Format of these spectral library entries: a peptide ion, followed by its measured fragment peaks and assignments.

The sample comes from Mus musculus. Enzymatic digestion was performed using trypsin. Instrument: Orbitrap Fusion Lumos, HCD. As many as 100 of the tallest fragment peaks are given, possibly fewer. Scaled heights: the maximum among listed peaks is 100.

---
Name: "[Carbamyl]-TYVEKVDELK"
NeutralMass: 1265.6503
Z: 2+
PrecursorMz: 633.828
mass: [120.080, 129.102, 130.086, 136.076, 144.076, 145.061, 147.113, 165.101, 171.111, 172.072, 173.128, 175.118, 178.271, 183.113, 201.123, 210.023, 212.102, 226.119, 229.119, 235.144, 237.123, 240.134, 243.146, 253.130, 254.113, 257.089, 257.121, 258.143, 260.196, 265.118, 271.140, 276.134, 290.112, 308.124, 314.136, 325.147, 342.176, 347.229, 354.177, 361.398, 371.232, 375.233, 389.239, 392.182, 407.194, 439.264, 460.312, 462.767, 463.259, 463.785, 467.261, 480.274, 492.192, 492.279, 497.769, 499.306, 504.268, 561.803, 573.400, 580.348, 585.319, 601.283, 603.331, 612.331, 623.363, 624.822, 625.320, 649.368, 658.334, 667.380, 681.403, 701.458, 714.370, 720.396, 731.430, 736.437, 745.401, 762.442, 768.435, 772.500, 789.370, 823.479, 828.473, 829.508, 831.379, 842.461, 851.487, 860.475, 862.472, 918.412, 919.429, 925.523, 926.566, 959.543, 965.453, 993.586, 994.550, 997.605, 1007.474, 1122.599]
height: [6, 22, 9, 26, 6, 3, 18, 3, 3, 42, 2, 4, 8, 2, 4, 3, 4, 5, 3, 4, 15, 5, 13, 4, 15, 3, 3, 5, 19, 9, 82, 4, 25, 10, 3, 3, 13, 4, 8, 3, 5, 3, 5, 3, 5, 4, 6, 4, 4, 30, 9, 8, 5, 3, 7, 10, 7, 12, 5, 9, 3, 4, 13, 25, 9, 3, 11, 3, 4, 3, 4, 4, 3, 3, 16, 3, 4, 5, 5, 4, 3, 8, 4, 13, 4, 4, 3, 27, 3, 5, 7, 6, 100, 21, 4, 15, 5, 60, 4, 6]
label: [null, "y1-H2O", "y1-NH3", "Imm-Y", null, "b1", "y1", null, null, null, null, null, null, null, null, null, null, null, null, null, null, null, null, null, null, null, null, null, "y2", null, null, null, "b2-H2O", "b2", null, null, null, null, null, null, "y3-H2O", null, "y3", "internal YVE", "b3", null, null, null, null, null, null, "y8++", null, null, null, null, "y4", "y9++", null, null, "y5-H2O", null, "y5", null, null, "precursor-H2O++", "precursor-NH3++", null, null, null, null, null, null, null, "y6", null, null, null, null, null, null, null, null, null, null, "y7-H2O", null, "y7", null, null, null, null, null, "y8", null, null, null, null, "b8", "y9"]
ID confidence: 90%

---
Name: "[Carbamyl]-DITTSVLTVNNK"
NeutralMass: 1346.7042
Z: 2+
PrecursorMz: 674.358
mass: [120.081, 129.102, 130.086, 132.077, 133.043, 147.113, 159.041, 159.092, 175.086, 178.262, 185.092, 187.107, 187.144, 201.124, 203.102, 210.024, 214.154, 215.103, 215.139, 226.118, 229.119, 233.165, 242.150, 244.129, 254.113, 254.162, 261.157, 263.103, 268.063, 272.124, 275.079, 285.092, 298.175, 306.159, 327.168, 334.156, 341.143, 355.161, 358.173, 362.170, 371.192, 373.170, 375.198, 376.195, 383.229, 404.196, 438.200, 456.207, 460.223, 461.214, 466.261, 474.270, 484.274, 502.292, 520.789, 525.229, 543.234, 544.255, 551.738, 552.247, 562.265, 575.314, 587.772, 591.314, 642.311, 656.346, 676.289, 688.398, 701.313, 709.832, 761.380, 764.848, 765.345, 773.860, 787.467, 789.375, 806.395, 822.385, 830.407, 830.897, 842.429, 849.521, 850.522, 857.466, 874.502, 903.924, 919.433, 925.472, 929.426, 958.512, 961.441, 975.548, 1013.588, 1040.582, 1043.503, 1076.595, 1102.475, 1174.525, 1305.567, 1306.555]
height: [37, 18, 10, 6, 8, 17, 7, 7, 9, 23, 19, 6, 12, 12, 9, 8, 8, 18, 11, 8, 9, 10, 18, 13, 12, 5, 29, 8, 12, 76, 6, 22, 6, 8, 7, 11, 7, 47, 20, 15, 8, 48, 73, 10, 8, 7, 26, 56, 15, 7, 7, 37, 6, 6, 14, 60, 25, 6, 15, 8, 8, 66, 11, 6, 32, 6, 15, 100, 8, 15, 14, 11, 30, 9, 46, 33, 17, 16, 15, 7, 7, 7, 8, 8, 82, 6, 28, 6, 9, 8, 11, 64, 19, 12, 9, 55, 14, 15, 11, 9]
label: [null, "y1-H2O", "y1-NH3", null, null, "y1", "b1", null, null, null, "internal TT-H2O", "internal SV", "internal IT-CO", "internal TV", "internal TT", null, null, null, "internal IT", null, null, null, null, "a2", "b2-H2O", null, "y2", null, null, "b2", null, null, null, null, null, null, null, "b3-H2O", "y3-NH3", null, null, "b3", "y3", null, null, null, null, "b4-H2O", null, null, null, "y4", null, null, null, null, "b5-H2O", null, null, null, null, "y5", null, null, "b6-H2O", null, null, "y6", null, null, null, null, null, null, "y7", null, null, null, null, null, null, null, null, "y8-NH3", "y8", null, null, null, null, "y9-NH3", null, "y9", null, null, null, "y10", null, null, null, null]
ID confidence: 90%

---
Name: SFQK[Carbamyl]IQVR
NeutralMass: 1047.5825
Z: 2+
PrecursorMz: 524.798
mass: [120.081, 127.087, 129.066, 129.102, 130.065, 136.076, 147.112, 157.134, 158.092, 162.092, 170.060, 173.128, 175.119, 178.262, 185.092, 185.128, 199.108, 201.124, 207.113, 209.091, 210.025, 226.118, 227.102, 235.108, 239.149, 240.134, 244.128, 252.134, 257.161, 258.169, 274.187, 276.134, 283.141, 288.204, 299.171, 300.168, 314.074, 351.205, 356.202, 363.165, 377.241, 377.732, 380.194, 385.224, 386.746, 390.229, 396.226, 398.742, 399.239, 402.246, 402.716, 407.750, 408.740, 411.230, 447.202, 454.263, 455.260, 459.775, 475.746, 488.284, 494.783, 498.304, 503.296, 506.272, 507.096, 515.330, 516.778, 517.243, 534.271, 593.289, 617.328, 618.331, 643.430, 669.406, 671.378, 686.430, 692.360, 693.358, 700.362, 706.400, 749.362, 750.376, 754.453, 771.485, 775.454, 780.433, 797.462, 805.425, 807.439, 814.488, 820.454, 821.448, 823.438, 845.396, 862.415, 863.413, 934.453, 935.444, 945.423, 950.501]
height: [9, 4, 3, 19, 5, 5, 4, 9, 3, 2, 2, 2, 27, 8, 2, 7, 9, 6, 100, 2, 8, 3, 7, 23, 3, 5, 2, 3, 2, 3, 13, 3, 5, 5, 4, 3, 7, 2, 2, 10, 7, 10, 3, 3, 2, 9, 2, 23, 10, 33, 2, 8, 2, 7, 3, 3, 2, 5, 3, 7, 7, 2, 32, 4, 10, 49, 3, 5, 4, 8, 7, 11, 16, 25, 3, 33, 5, 12, 2, 3, 8, 2, 3, 17, 3, 12, 37, 2, 8, 39, 5, 16, 2, 3, 4, 18, 10, 4, 3, 7]
label: ["Imm-F", null, null, null, null, null, null, null, "y1-NH3", null, null, null, "y1", null, null, null, null, null, "a2", null, null, null, null, "b2", null, null, null, null, "y2-NH3", "y4++", "y2", "internal FQ", null, null, null, "internal QK[Carbamyl]", null, null, null, "b3", null, null, null, "y3-NH3", null, null, null, null, "y6-NH3++", "y3", null, "y6++", null, null, null, null, null, null, null, null, null, "y4-NH3", null, "a4", null, "y4", null, "b4-NH3", "b4", null, null, null, null, "y5-NH3", null, "y5", null, null, null, null, null, null, null, null, null, null, "y6-NH3", null, null, "y6", null, null, null, null, null, null, null, null, null, null]
ID confidence: 90%